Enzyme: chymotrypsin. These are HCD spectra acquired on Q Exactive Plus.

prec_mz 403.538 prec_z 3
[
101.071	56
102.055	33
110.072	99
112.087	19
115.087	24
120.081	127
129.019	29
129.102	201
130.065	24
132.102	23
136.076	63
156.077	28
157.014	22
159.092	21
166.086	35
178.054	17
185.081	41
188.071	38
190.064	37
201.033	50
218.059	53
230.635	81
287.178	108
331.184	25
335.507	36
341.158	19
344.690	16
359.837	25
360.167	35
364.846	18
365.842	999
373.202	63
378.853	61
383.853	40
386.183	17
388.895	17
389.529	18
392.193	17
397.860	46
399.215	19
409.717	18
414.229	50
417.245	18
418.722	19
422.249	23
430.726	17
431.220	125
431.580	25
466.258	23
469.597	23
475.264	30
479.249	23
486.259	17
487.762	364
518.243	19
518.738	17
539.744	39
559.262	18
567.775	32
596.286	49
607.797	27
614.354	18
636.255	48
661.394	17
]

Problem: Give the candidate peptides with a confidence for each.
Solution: GC(cam)FRDRERL, probability 98%

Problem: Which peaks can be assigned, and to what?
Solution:
y7-NH3²⁺	487.762
Imm-F	120.081
y4²⁺	287.178
b2	218.059
y6-NH3²⁺	414.229
b5	636.255
prec-NH3³⁺	397.860
a2	190.064
Imm-E	102.055
y8-NH3²⁺	567.775
y7³⁺	331.184
y1	132.102
Imm-R-NH3	112.087
y3	417.245
y5²⁺	344.690